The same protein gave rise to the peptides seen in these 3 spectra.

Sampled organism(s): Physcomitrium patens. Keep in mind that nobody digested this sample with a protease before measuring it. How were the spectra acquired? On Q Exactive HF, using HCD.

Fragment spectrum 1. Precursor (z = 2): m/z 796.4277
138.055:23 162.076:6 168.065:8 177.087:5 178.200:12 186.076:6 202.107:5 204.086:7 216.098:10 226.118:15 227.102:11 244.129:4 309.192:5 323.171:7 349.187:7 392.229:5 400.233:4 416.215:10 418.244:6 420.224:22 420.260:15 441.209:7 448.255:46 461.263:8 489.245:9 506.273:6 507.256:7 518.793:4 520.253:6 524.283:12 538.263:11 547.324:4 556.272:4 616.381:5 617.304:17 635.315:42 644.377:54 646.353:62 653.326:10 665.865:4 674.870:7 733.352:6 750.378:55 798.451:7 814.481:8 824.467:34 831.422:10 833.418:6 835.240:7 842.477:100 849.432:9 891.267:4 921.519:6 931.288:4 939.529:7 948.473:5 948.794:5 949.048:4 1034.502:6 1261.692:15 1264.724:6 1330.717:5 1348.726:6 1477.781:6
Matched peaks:
  244.129 y2 +QP
  556.272 y5 +PQS
  653.326 y6 +P
  750.378 y7 +P
  948.473 y9 +PT
  349.187 b4
  448.255 b5 +V
  644.377 b7 +PV
  842.477 b9 +PT
  939.529 b10 +P
  1261.692 b13 +PPQ
  1348.726 b14 +S
  226.118 y2-H2O
  227.102 y2-NH3
  441.209 y4-H2O
  538.263 y5-H2O
  635.315 y6-H2O
  733.352 y7-NH3
  833.418 y8-H2O
  1477.781 y15-NH3
  824.467 b9-H2O
  921.519 b10-H2O
  1330.717 b14-H2O
  420.260 a5
  616.381 a7
  814.481 a9
  216.098 internal QS
  323.171 internal PPQ
  420.224 internal PPPQ
  507.256 internal PPPQS
  547.324 internal PPGVPV
Call: PPPGVPVPTPPPQSQP
Certainty: 0.99
Could also be: nothing close

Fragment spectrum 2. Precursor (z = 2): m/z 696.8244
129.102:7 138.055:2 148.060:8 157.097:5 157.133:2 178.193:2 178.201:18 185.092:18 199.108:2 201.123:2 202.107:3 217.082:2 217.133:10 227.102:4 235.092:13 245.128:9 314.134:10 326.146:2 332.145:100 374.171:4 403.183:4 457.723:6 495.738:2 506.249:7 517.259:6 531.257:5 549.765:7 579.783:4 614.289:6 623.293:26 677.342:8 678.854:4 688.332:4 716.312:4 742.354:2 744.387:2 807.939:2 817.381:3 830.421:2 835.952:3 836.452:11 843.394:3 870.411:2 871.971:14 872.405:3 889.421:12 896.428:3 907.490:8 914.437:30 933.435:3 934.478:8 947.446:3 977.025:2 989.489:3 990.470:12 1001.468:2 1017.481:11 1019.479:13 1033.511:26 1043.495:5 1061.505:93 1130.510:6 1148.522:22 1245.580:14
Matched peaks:
  148.060 y1 +E
  235.092 y2 +S
  332.145 y3 +P
  403.183 y4 +A
  716.312 y7 +PDT
  872.405 y8 +R
  1019.479 y9 +F
  1148.522 y10 +E
  245.128 b2 +FP
  374.171 b3 +E
  677.342 b5 +FR
  889.421 b7 +PD
  990.470 b8 +T
  495.738 b8^2+
  1061.505 b9 +A
  531.257 b9^2+
  579.783 b10^2+ +P
  1245.580 b11 +S
  623.293 b11^2+
  217.082 y2-H2O
  314.134 y3-H2O
  1001.468 y9-H2O
  1130.510 y10-H2O
  1043.495 b9-H2O
  614.289 b11-H2O^2+
  217.133 a2
  1033.511 a9
  157.097 internal PS-CO
  185.092 internal PS
  199.108 internal PE-CO
  227.102 internal PE
  742.354 internal PEFRPD
Call: FPEFRPDTAPSE
Certainty: 0.99
Could also be: nothing close

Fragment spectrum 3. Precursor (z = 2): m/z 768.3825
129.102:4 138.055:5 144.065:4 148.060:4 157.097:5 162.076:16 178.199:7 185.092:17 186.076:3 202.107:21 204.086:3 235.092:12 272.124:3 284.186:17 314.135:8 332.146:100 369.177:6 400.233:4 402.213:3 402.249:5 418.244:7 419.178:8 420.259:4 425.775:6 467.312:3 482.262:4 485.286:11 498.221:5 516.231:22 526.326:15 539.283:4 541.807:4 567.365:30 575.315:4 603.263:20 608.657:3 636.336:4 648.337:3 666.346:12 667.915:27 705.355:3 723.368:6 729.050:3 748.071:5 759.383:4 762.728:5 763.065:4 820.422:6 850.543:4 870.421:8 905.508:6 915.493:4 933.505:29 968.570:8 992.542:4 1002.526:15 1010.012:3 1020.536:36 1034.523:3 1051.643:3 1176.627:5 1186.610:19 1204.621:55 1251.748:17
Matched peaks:
  148.060 y1 +E
  235.092 y2 +S
  332.146 y3 +P
  419.178 y4 +S
  516.231 y5 +P
  603.263 y6 +S
  870.421 y9 +PGI
  482.262 b5
  666.346 b7 +PS
  820.422 b9 +PG
  933.505 b10 +I
  1020.536 b11 +S
  1204.621 b13 +PS
  314.135 y3-H2O
  498.221 y5-H2O
  648.337 b7-H2O
  915.493 b10-H2O
  1002.526 b11-H2O
  1186.610 b13-H2O
  905.508 a10
  992.542 a11
  1176.627 a13
  759.383 parent-H2O^2+
  157.097 internal PS-CO
  185.092 internal PS
  272.124 internal SPS
  369.177 internal PSPS
  539.283 internal PSPGIS
Call: LPSPSPSPGISPSPSE
Certainty: 0.98
Could also be: nothing close

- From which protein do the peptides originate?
  Uncharacterized protein (LOC112275091, A0A2K1IN77).

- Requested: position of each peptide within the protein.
  FPEFRPDTAPSE (151-162), LPSPSPSPGISPSPSE (222-237), PPPGVPVPTPPPQSQP (276-291).

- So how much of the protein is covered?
  44 of 384 residues covered (11%).